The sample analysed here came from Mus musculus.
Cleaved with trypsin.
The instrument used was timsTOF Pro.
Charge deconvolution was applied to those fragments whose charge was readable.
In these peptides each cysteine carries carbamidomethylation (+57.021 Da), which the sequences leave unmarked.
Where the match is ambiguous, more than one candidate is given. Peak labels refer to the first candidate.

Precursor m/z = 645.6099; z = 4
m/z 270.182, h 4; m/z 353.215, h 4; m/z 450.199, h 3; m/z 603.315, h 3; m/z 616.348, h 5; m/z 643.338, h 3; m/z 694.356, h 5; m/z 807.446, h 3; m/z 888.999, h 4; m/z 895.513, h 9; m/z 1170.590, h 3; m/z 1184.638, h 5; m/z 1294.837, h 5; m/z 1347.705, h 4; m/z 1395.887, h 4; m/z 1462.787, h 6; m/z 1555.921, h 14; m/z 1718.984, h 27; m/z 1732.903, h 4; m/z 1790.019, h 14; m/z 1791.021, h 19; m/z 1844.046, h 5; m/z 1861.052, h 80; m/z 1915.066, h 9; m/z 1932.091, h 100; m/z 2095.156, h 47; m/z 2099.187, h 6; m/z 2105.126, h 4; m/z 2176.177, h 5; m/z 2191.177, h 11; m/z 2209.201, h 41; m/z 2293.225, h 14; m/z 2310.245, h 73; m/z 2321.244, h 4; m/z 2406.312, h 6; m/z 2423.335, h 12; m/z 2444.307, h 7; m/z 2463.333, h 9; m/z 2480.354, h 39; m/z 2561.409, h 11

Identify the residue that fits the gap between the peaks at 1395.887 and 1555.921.
For a gap of 160.034, the match is cysteine (C) with carbamidomethylation, with residue mass 160.031.

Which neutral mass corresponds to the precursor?
2578.410 Da [(m/z − 1.00728) × 4].

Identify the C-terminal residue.
R, arginine.

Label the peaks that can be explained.
1294.837 is y11; 1395.887 is y12 +T; 1555.921 is y13 +C; 1718.984 is y14 +Y; 1790.019 is y15 +A; 895.513 is y15++; 1861.052 is y16 +A; 1932.091 is y17 +A; 2095.156 is y18 +Y; 2209.201 is y19 +N; 2310.245 is y20 +T; 2423.335 is y21 +L; 2480.354 is y22 +G; 270.182 is b3 +VGL; 1915.066 is y17-NH3; 2191.177 is y19-H2O; 2293.225 is y20-NH3; 2406.312 is y21-NH3; 2463.333 is y22-NH3; 353.215 is b4-H2O; 450.199 is int(TNYA); 1791.021 is y15 isotope

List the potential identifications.
VGLTNYAAAYCTGLLLARRLLNR
Estimated confidence: 0.99
Alternative assignments: none

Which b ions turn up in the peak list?
b3.

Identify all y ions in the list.
y11, y12, y13, y14, y15, y16, y17, y18, y19, y20, y21 and y22.

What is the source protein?
Large ribosomal subunit protein uL18 (Rpl5, P47962), residues 90 to 112.

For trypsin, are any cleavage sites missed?
2, after R18 and R19.